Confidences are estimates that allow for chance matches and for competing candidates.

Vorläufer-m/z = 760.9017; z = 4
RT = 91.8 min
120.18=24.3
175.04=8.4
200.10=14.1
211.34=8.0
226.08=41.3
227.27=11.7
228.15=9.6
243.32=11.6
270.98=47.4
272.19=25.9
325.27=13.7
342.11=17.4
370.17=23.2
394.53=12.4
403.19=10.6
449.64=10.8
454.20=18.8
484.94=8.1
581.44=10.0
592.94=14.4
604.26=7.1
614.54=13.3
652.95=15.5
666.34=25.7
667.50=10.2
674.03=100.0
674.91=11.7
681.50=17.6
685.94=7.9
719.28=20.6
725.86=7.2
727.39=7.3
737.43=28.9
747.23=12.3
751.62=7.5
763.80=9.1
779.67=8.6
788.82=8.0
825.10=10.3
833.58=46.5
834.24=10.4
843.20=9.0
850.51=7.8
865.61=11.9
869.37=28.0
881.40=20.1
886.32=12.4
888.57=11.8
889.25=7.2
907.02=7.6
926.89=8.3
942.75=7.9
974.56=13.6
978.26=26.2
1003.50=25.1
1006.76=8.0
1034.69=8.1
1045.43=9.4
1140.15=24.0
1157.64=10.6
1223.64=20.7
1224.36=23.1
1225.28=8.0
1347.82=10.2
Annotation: 120.18 imm. F; 175.04 y1; 200.10 b3; 270.98 b4; 370.17 b5; 454.20 y4; 666.34 y6; 667.50 y6 isotope; 674.03 y12++; 833.58 y15++; 869.37 y16++; 942.75 y17++; 978.26 y18++; 1006.76 b21++; 1034.69 y19++; 1157.64 b13; 1223.64 y23++
Best candidate: GAAAVPQPAPLIAFAGFDPGYLHLPDHAAR
Confidence in the match: 99%
Close rivals: none in contention
Modifications: none; Formula: C142H210N38O37; Intensity explained: 41%; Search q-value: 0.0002; Precursor neutral mass: 3039.578 Da; Order not shown by the fragments: G1-A3, P6-Q7, P8-L11, G16-D18, P19-Y21, L22-L24, P25-D26, H27-A29

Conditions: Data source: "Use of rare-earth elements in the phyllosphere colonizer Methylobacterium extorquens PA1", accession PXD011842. The sample is from Methylorubrum extorquens PA1. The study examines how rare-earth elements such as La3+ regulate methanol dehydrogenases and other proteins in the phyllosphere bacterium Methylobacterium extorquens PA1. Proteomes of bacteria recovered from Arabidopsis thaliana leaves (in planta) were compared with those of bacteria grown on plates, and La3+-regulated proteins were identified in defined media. Conditions of this sample: strain: PA1; material: bacterial cells. Proteolysis: trypsin. Instrument: Orbitrap Fusion; fragmentation: HCD. Fragment masses are of low resolution, good to about 0.5 m/z.